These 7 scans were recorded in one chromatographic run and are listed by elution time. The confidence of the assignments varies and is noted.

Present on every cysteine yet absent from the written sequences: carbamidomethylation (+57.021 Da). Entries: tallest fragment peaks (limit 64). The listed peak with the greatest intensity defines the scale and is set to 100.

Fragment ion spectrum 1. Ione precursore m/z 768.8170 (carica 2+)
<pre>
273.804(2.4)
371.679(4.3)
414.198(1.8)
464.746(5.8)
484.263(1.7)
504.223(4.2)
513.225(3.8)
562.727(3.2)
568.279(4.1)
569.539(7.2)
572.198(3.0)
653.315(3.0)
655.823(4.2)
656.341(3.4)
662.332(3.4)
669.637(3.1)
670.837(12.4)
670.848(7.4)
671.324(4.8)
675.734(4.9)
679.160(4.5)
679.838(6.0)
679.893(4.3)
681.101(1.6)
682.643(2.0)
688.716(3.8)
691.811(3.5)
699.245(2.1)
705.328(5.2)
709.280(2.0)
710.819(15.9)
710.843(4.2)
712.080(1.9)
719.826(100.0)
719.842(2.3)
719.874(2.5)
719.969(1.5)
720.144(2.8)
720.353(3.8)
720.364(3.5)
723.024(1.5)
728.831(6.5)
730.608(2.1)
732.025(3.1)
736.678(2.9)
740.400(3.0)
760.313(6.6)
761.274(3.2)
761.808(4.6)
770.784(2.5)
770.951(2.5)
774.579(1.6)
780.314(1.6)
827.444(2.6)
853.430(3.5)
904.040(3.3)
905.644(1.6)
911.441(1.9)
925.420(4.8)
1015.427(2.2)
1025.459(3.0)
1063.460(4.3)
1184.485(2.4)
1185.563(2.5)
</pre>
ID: GLQDGLRSS[+79.9663]S[+79.9663]NSR, about even or GLQDGLRS[+79.9663]SS[+79.9663]NSR, less likely or GLQDGLRSS[+79.9663]SNS[+79.9663]R, less likely or GLQDGLRS[+79.9663]S[+79.9663]SNSR, less likely
Annotated peaks, taking the likeliest candidate: 414.198 is b4, 513.225 is y9-98^2, 699.245 is y6-98, 719.826 is precursor-98^2, 740.400 is b7, 760.313 is precursor-17^2, 827.444 is b8, 1025.459 is y9-98, 1063.460 is b10-98

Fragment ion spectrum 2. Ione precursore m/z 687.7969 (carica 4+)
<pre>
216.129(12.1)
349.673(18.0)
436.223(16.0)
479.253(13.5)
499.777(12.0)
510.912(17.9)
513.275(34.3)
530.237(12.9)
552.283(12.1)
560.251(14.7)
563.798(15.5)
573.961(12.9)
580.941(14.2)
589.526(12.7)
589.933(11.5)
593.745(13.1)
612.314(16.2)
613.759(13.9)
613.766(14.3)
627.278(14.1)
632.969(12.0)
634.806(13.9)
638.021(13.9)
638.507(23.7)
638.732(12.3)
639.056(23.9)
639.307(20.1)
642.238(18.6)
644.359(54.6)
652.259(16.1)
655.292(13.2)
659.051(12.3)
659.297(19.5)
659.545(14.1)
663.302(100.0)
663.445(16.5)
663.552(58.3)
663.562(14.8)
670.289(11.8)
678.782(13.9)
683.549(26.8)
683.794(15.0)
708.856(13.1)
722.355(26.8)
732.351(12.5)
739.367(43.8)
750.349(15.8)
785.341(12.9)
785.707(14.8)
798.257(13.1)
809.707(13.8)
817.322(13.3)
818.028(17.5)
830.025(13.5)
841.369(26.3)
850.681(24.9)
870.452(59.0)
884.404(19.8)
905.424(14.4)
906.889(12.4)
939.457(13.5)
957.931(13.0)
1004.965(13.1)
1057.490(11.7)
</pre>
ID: KAPSAS[+79.9663]DSDS[+79.9663]KADSDGAKPEPVAMAR, less likely or KAPS[+79.9663]ASDSDS[+79.9663]KADSDGAKPEPVAMAR, less likely or KAPSASDS[+79.9663]DS[+79.9663]KADSDGAKPEPVAMAR, less likely or KAPSAS[+79.9663]DSDSKADS[+79.9663]DGAKPEPVAMAR, less likely
Annotated peaks, taking the likeliest candidate: 499.777 is y9^2, 563.798 is y11^2, 612.314 is y12-18^2, 639.307 is b7-98, 644.359 is y6, 663.302 is precursor-98^4, 663.552 is precursor-98^4 iso1, 683.549 is precursor-17^4, 683.794 is precursor-17^4 iso1, 722.355 is y14^2, 841.369 is b9-98, 870.452 is y8, 905.424 is y17^2

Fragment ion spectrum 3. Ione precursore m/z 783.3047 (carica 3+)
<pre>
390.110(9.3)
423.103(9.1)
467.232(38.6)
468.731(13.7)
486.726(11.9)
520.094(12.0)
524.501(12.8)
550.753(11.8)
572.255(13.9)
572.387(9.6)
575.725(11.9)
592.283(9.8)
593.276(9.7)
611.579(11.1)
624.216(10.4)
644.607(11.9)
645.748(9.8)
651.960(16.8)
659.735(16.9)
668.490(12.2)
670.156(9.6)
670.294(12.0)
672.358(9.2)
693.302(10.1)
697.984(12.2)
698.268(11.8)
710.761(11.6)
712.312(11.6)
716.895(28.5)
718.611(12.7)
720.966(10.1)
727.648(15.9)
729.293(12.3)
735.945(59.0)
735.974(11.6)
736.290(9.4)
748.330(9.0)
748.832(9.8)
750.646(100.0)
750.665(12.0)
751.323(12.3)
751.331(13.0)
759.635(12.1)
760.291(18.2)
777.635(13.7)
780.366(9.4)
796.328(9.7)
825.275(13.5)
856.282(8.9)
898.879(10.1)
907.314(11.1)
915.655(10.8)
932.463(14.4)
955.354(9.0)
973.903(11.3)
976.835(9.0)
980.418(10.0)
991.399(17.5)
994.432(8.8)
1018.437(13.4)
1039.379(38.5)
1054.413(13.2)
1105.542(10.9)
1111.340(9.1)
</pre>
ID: AAGAGGS[+79.9663]GSES[+79.9663]DHTAPSGVGSSWR, less likely or AAGAGGS[+79.9663]GS[+79.9663]ESDHTAPSGVGSSWR, less likely or AAGAGGS[+79.9663]GSESDHT[+79.9663]APSGVGSSWR, less likely or AAGAGGSGS[+79.9663]ES[+79.9663]DHTAPSGVGSSWR, less likely
Annotated peaks, taking the likeliest candidate: 592.283 is y5, 624.216 is b14-98^2, 659.735 is b15-98^2, 670.294 is y13-17^2, 735.945 is y22^3, 750.646 is precursor-98^3, 777.635 is precursor-17^3, 825.275 is b10, 898.879 is y17^2, 907.314 is b20^2, 932.463 is y9, 1039.379 is y20^2, 1054.413 is y22-98^2

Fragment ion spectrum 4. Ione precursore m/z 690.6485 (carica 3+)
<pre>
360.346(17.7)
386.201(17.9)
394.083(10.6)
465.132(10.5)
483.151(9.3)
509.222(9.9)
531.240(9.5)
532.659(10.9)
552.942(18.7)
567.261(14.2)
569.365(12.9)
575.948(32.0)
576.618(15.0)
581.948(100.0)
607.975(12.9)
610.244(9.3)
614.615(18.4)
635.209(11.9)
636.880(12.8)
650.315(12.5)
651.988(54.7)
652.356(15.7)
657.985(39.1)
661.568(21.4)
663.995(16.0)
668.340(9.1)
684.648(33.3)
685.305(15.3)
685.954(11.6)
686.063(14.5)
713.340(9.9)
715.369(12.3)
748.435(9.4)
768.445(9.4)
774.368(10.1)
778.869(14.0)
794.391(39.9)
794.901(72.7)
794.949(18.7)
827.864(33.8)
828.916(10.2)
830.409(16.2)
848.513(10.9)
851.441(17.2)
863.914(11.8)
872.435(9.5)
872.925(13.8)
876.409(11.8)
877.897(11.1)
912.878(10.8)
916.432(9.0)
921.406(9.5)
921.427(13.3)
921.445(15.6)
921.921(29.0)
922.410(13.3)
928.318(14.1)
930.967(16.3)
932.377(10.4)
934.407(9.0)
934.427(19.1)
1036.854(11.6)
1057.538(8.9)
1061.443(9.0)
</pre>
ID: LDSS[+79.9663]PSVSSTLAAKDDPDGK, more likely than not
Annotated peaks: 386.201 is AAKD internal, 465.132 is b4-18, 483.151 is b4, 531.240 is y5, 657.985 is precursor-98^3, 684.648 is precursor-18^3, 774.368 is y7, 778.869 is b16-98^2, 794.391 is y16^2, 827.864 is b16^2, 828.916 is y17-98^2, 872.435 is y18-98^2, 877.897 is y17^2, 916.432 is y9, 921.406 is y18^2

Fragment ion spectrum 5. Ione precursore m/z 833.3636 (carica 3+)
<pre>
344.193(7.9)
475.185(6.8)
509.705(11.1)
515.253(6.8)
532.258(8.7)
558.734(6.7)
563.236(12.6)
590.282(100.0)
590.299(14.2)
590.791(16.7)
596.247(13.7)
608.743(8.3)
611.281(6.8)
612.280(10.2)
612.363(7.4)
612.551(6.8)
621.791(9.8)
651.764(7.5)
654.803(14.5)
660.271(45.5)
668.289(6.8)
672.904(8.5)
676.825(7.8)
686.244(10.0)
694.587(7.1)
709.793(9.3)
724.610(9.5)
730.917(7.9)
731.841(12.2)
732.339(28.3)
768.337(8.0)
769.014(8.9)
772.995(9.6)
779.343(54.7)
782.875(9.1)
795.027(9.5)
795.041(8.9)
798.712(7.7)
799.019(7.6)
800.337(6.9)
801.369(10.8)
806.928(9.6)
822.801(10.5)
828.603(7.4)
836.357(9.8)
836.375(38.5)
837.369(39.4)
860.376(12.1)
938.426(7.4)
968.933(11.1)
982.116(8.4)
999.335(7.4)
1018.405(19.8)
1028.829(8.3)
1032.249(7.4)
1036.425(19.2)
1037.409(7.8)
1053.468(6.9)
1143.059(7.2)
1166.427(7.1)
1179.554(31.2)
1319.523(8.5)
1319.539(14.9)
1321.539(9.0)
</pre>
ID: RAS[+79.9663]PAPSDSSPGEPFVGGPVSS[+79.9663]PR, more likely than not or RAS[+79.9663]PAPSDSSPGEPFVGGPVS[+79.9663]SPR, less likely
Species: Homo sapiens
Annotated peaks, taking the likeliest candidate: 475.185 is b9^2, 509.705 is b10-18^2, 563.236 is b5, 590.282 is y11^2, 611.281 is b13-98^2, 651.764 is b13-17^2, 654.803 is y12^2, 660.271 is b13^2, 731.841 is y14^2, 779.343 is y7, 782.875 is b16-98^2, 836.375 is y8, 860.376 is b17^2, 938.426 is b10-98, 1018.405 is b10-18, 1036.425 is b10, 1179.554 is y11, 1319.523 is b13

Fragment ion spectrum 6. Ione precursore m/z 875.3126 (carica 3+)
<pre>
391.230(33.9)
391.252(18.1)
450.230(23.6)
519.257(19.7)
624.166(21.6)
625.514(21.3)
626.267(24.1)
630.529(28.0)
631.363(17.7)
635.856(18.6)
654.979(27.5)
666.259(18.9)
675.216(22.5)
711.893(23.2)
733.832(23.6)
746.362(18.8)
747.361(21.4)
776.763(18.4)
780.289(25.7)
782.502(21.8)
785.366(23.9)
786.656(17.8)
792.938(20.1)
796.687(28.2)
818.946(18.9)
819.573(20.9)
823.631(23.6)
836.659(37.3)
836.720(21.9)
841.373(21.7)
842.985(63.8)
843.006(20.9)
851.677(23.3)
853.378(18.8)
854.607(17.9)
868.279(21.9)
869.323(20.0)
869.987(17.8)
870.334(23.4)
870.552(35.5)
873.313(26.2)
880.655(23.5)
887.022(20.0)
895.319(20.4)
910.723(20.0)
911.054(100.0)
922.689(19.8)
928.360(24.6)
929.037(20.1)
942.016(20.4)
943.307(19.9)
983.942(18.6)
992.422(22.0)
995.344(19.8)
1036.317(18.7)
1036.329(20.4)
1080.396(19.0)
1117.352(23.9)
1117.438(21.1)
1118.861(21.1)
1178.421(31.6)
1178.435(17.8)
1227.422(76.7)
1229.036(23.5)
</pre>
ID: AVSGYQSHDDSS[+79.9663]DNS[+79.9663]ECSFPFK, less likely
Annotated peaks: 391.230 is y3, 666.259 is b13-98^2, 785.366 is y6, 869.323 is precursor-18^3, 1117.352 is b19^2, 1178.421 is y9-17, 1178.435 is y20-98^2, 1227.422 is y20^2

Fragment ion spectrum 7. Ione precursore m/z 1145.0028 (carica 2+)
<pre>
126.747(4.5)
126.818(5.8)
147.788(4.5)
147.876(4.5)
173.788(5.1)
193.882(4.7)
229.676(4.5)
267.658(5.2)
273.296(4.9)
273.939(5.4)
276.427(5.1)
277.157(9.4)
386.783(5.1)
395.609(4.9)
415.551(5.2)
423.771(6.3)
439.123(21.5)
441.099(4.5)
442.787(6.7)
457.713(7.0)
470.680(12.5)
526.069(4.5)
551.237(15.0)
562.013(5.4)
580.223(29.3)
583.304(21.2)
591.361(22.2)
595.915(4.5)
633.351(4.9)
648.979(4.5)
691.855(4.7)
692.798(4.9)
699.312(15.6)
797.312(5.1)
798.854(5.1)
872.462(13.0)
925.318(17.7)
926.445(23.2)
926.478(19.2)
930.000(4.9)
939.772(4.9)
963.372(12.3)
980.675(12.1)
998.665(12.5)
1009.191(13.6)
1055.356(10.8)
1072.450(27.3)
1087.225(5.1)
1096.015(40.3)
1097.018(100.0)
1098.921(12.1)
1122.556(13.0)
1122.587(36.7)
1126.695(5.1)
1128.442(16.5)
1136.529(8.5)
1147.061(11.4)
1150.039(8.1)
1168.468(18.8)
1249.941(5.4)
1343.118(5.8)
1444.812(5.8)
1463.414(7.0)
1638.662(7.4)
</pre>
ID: S[+79.9663]AAEELDEEIPVSSHYFASK, about even
Annotated peaks: 439.123 is b4, 925.318 is b8, 926.445 is y8, 1096.015 is precursor-98^2, 1122.556 is y10

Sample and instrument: The biological source of the sample is Homo sapiens. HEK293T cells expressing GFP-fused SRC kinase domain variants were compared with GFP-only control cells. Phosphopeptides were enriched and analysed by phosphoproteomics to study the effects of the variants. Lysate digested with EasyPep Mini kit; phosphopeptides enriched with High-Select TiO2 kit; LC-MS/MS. Sample conditions: strain: HEK293T; material: cell lysate; extract: TiO2 phosphopeptide enrichment; genotype: GFP only (control). Digestion: trypsin.